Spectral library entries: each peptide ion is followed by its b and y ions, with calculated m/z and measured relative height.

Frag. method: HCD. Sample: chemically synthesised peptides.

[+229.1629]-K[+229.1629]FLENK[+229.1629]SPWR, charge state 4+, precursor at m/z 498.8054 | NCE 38
<pre>
175.1190 <100> (y1)
229.6292 <1> (y3++)
294.2177 <29> (b1++)
361.1983 <4> (y2)
367.7519 <28> (b2++)
424.2939 <28> (b3++)
451.7741 <3> (y5++)
458.2510 <19> (y3)
483.3128 <51> (b6+++)
488.8152 <36> (b4++)
508.7956 <25> (y6++)
512.3235 <84> (b7+++)
544.6744 <5> (b8+++)
545.2831 <13> (y4)
545.8367 <14> (b5++)
573.3169 <14> (y7++)
587.4281 <2> (b1)
606.7009 <35> (b9+++)
629.8589 <9> (y8++)
703.3931 <19> (y9++)
767.9816 <3> (b7++)
</pre>

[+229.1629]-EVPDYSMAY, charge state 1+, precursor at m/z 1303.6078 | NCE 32
<pre>
253.1183 <1> (y2)
359.2128 <98> (b1)
458.2812 <100> (b2)
555.3340 <5> (b3)
670.3609 <84> (b4)
833.4243 <25> (b5)
846.3339 <10> (y7)
920.4563 <36> (b6)
945.4022 <4> (y8)
1051.4967 <25> (b7)
1122.5339 <19> (b8)
</pre>

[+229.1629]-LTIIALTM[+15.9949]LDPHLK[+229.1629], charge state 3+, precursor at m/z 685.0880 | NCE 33
<pre>
313.7130 <18> (y3++)
343.2543 <5> (b1)
362.2394 <100> (y4++)
376.2757 <20> (y1)
419.7528 <4> (y5++)
444.3019 <2> (b2)
476.2949 <2> (y6++)
489.3598 <24> (y2)
549.8126 <5> (y7++)
557.3860 <8> (b3)
600.3364 <3> (y8++)
626.4187 <8> (y3)
670.4701 <13> (b4)
723.4715 <42> (y4)
741.5072 <18> (b5)
748.9390 <1> (y11++)
782.9521 <5> (b12++)
838.4984 <8> (y5)
839.4942 <5> (b13++)
854.5912 <13> (b6)
856.0049 <1> (y13++)
951.5825 <3> (y6)
955.6389 <6> (b7)
1098.6179 <1> (y7)
1102.6743 <2> (b8)
1215.7584 <1> (b9)
1330.7854 <9> (b10)
</pre>

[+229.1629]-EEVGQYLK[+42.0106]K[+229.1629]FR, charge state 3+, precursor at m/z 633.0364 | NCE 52
<pre>
175.1190 <42> (y1)
322.1874 <13> (y2)
359.2128 <55> (b1)
488.2554 <100> (b2)
587.3238 <34> (b3)
644.3453 <31> (b4)
679.4453 <3> (y3)
772.4039 <32> (b5)
849.5508 <3> (y4)
935.4672 <7> (b6)
962.6348 <3> (y5)
1048.5513 <2> (b7)
1310.7782 <3> (y8)
</pre>

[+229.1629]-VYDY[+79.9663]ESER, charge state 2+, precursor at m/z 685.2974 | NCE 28
<pre>
175.1190 <77> (y1)
304.1616 <12> (y2)
329.2386 <69> (b1)
391.1936 <39> (y3)
492.3019 <12> (b2)
607.3289 <100> (b3)
763.2658 <85> (y5)
850.3586 <6> (b4)
878.2928 <11> (y6)
979.4011 <35> (b5)
1041.3561 <59> (y7)
1066.4332 <13> (b6)
1195.4757 <41> (b7)
</pre>

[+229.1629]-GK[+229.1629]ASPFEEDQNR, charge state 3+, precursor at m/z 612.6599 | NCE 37
<pre>
175.1190 <36> (y1)
287.1917 <4> (b1)
289.1619 <5> (y2)
322.7284 <9> (b2++)
358.2470 <16> (b3++)
401.7630 <60> (b4++)
417.2205 <95> (y3)
450.2894 <2> (b5++)
517.7305 <4> (y8++)
523.8236 <35> (b6++)
532.2474 <21> (y4)
588.3448 <52> (b7++)
652.8661 <32> (b8++)
661.2900 <18> (y5)
710.3796 <100> (b9++)
715.4867 <4> (b3)
774.4089 <14> (b10++)
775.3940 <6> (y11++)
790.3326 <15> (y6)
802.5187 <8> (b4)
831.4304 <28> (b11++)
937.4010 <11> (y7)
1034.4537 <38> (y8)
1046.6399 <2> (b6)
1121.4858 <11> (y9)
1175.6825 <2> (b7)
1192.5229 <8> (y10)
1419.7521 <1> (b9)
</pre>

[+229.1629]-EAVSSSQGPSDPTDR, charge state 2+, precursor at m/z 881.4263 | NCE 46
<pre>
175.1190 <63> (y1)
290.1459 <6> (y2)
359.2128 <49> (b1)
391.1936 <3> (y3)
430.2499 <47> (b2)
488.2463 <100> (y4)
529.3184 <22> (b3)
616.3503 <13> (b4)
703.3824 <7> (b5)
790.4144 <4> (b6)
844.3795 <2> (y8)
918.4730 <3> (b7)
975.4944 <2> (b8)
</pre>